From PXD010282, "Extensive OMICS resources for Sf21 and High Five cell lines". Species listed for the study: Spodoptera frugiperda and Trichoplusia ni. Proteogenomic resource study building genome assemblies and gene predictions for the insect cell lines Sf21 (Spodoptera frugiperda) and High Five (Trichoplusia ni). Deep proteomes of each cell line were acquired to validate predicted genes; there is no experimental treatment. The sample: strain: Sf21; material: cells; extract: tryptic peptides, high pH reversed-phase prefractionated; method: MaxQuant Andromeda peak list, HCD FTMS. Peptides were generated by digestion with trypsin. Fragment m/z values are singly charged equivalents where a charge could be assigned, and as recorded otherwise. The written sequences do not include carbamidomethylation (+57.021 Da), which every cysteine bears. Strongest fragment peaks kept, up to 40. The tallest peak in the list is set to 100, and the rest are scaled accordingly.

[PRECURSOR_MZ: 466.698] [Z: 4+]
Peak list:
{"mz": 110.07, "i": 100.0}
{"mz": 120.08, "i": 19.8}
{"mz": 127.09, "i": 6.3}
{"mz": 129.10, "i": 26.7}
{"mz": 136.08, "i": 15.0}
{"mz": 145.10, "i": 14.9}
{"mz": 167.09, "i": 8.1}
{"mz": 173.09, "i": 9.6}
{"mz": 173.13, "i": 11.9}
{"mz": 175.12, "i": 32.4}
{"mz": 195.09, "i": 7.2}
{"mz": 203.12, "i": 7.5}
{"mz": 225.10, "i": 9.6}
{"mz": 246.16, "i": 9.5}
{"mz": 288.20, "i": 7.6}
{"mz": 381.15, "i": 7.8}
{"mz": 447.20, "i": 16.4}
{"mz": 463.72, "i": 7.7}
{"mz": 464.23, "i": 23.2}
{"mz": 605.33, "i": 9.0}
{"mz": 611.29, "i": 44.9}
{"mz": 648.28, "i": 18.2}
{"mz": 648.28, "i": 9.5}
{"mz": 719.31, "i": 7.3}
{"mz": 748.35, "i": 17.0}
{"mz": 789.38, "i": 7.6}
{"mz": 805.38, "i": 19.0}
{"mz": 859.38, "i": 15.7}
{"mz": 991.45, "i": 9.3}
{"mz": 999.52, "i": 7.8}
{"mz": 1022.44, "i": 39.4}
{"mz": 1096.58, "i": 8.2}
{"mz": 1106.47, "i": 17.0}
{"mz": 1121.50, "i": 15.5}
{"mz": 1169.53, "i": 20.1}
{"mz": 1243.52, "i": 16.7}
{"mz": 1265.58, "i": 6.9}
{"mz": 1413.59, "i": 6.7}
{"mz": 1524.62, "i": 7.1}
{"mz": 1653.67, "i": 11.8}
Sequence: KEEM[Oxidation]SHDGEGHFW[Dioxidation]AR - probable, 85%; or anything else - outside chance, 15%
Modifications: oxidation on M4 and dioxidation on W13; Observed mass: 1862.763 Da; Residues the ladder does not order: K1-S5, D7-E9
Labelled peaks:
110.07 → imm. H
120.08 → imm. F
167.09 → internal-GH-CO
175.12 → y1
195.09 → internal-GH
225.10 → internal-SH
246.16 → y2
381.15 → internal-GEGH
447.20 → y3-NH3
464.23 → y3
611.29 → y4
748.35 → y5
805.38 → y6
1106.47 → y9
1243.52 → y10
1413.59 → y12-CH4SO